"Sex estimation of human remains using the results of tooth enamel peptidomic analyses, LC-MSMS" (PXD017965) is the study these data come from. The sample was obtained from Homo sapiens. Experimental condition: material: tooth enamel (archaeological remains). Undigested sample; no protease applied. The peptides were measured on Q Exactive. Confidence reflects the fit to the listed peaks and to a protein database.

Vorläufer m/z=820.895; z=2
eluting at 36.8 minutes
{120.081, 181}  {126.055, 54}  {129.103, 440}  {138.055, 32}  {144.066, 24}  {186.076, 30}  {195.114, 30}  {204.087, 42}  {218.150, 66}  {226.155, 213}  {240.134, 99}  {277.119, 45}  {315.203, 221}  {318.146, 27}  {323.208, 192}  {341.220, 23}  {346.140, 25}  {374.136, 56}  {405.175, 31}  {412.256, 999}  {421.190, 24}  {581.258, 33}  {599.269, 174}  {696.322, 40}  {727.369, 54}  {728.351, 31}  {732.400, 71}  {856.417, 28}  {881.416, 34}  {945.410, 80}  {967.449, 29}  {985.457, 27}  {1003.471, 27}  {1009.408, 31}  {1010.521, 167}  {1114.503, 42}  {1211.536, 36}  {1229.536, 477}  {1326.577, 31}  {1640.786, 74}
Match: [-17.0265]-QDFEKPKEEDPPKA
Assignment confidence: 99%
Mods: cyclisation to pyroglutamate on the N-terminus
Elemental formula: C73H109N17O26
Intensity explained: 73%
Bonds covered: 8 of 13
Protein: Enamelin (ENAM, Q9NRM1)
Precursor neutral mass: 1639.775 Da
Peak labels: y4 = 412.26; b10 = 1229.54; y3 = 315.20; int. KP = 226.16; int. PPK = 323.21; immonium F = 120.08; int. PKEED = 599.27; y9 = 1010.52; prec = 1640.79; y2 = 218.15; b3 = 374.14; int. FE = 277.12; b9 = 1114.50; int. PKEEDP = 696.32; b10-H2O = 1211.54; b11 = 1326.58; int. PP = 195.11; b8-H2O = 967.45; b7 = 856.42; b8 = 985.46; a3 = 346.14